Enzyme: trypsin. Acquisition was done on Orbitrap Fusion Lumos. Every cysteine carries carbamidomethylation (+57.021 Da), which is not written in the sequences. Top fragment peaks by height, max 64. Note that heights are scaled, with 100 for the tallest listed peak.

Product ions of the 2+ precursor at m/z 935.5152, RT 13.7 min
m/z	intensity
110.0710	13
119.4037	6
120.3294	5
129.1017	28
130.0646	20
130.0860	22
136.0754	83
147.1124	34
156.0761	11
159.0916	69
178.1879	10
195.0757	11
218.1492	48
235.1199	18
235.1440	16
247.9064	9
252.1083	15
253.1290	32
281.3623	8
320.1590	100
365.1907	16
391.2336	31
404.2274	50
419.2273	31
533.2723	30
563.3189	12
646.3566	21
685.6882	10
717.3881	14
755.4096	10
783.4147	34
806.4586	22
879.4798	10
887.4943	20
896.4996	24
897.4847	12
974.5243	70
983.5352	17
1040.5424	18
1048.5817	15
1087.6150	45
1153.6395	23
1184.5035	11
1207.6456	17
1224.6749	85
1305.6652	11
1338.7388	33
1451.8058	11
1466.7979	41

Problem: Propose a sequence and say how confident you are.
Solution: VGYVINHLSGLALEWAK 0.99

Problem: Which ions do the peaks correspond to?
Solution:
imm H: 110.0710
a2: 129.1017
y1-NH3: 130.0860
imm Y: 136.0754
y1: 147.1124
imm W: 159.0916
y2: 218.1492
int. NH: 252.1083
b3: 320.1590
int. INH: 365.1907
a4: 391.2336
y3: 404.2274
b4: 419.2273
y4: 533.2723
b6: 646.3566
y6: 717.3881
b7: 783.4147
b8-NH3: 879.4798
y8: 887.4943
b8: 896.4996
y9: 974.5243
b9: 983.5352
b10: 1040.5424
y10: 1087.6150
b11: 1153.6395
b12-NH3: 1207.6456
b12: 1224.6749
y12: 1338.7388
y13: 1451.8058
b14: 1466.7979

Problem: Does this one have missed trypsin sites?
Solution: The peptide contains none.

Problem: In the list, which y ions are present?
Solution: y1, y2, y3, y4, y6, y8, y9, y10, y12 and y13.

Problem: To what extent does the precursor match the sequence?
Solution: With a calculated m/z of 935.5147, the error comes to +0.5 ppm.